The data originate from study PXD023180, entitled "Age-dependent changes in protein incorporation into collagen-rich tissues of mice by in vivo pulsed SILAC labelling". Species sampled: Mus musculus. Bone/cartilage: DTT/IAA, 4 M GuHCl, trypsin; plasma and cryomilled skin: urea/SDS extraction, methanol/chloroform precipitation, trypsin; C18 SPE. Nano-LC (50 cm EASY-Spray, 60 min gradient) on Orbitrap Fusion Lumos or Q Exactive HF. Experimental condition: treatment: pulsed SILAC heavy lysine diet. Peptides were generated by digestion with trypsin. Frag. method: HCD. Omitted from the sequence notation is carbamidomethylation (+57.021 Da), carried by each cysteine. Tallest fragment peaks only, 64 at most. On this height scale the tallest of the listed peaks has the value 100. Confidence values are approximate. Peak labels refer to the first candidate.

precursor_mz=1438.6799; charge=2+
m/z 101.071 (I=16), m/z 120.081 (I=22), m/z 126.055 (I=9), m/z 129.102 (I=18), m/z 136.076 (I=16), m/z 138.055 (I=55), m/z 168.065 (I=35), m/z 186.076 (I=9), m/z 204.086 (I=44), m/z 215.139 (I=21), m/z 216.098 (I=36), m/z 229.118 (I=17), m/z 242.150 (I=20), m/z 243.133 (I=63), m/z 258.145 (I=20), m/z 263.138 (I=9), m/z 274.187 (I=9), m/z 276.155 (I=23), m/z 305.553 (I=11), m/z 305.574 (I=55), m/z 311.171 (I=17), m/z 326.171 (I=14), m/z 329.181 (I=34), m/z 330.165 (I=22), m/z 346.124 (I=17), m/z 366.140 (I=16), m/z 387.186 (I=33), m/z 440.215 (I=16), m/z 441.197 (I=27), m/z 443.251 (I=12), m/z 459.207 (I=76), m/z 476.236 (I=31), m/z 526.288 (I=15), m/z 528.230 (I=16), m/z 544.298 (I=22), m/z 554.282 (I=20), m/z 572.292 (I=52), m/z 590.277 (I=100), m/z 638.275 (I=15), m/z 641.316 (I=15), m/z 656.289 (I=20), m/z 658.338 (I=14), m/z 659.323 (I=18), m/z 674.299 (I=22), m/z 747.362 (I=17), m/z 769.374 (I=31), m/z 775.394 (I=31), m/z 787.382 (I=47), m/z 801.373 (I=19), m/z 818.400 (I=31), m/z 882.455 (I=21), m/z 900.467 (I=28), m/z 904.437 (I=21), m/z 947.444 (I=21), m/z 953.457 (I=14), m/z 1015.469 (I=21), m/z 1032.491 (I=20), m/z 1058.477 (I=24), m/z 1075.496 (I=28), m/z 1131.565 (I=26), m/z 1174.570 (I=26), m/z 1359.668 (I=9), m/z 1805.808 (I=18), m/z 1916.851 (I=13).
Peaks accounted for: imm(Q) = 101.07; y1-H2O = 129.10; a2 = 215.14; SQ internal = 216.10; DI internal = 229.12; QI internal = 242.15; b2 = 243.13; y2-H2O = 258.15; y2 = 276.16; ISQ-H2O internal = 311.17; b3-H2O = 326.17; ISQ internal = 329.18; TDI internal = 330.17; ETD internal = 346.12; y3-H2O = 387.19; b4-H2O = 441.20; b4 = 459.21; y4 = 476.24; a5 = 544.30; b5-H2O = 554.28; b5 = 572.29; y5 = 590.28; b6-H2O = 641.32; b6 = 659.32; y6 = 747.36; b7-H2O = 769.37; b7 = 787.38; y7-NH3 = 801.37; y7 = 818.40; b8-H2O = 882.46; b8 = 900.47; y8 = 947.44; y9-NH3 = 1058.48; y9 = 1075.50; y10 = 1174.57
ID: LETDISQIQGEMEDIVQEAR(+0.98)NAEEK, probability 0.90
Mods: citrullination on R20
Monoisotopic mass: 2875.3393 Da
Error: +2.1 ppm
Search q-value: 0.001
Order taken from the database: L1-E2, T3-D4, Q9-I15, A22-E23, E24-K25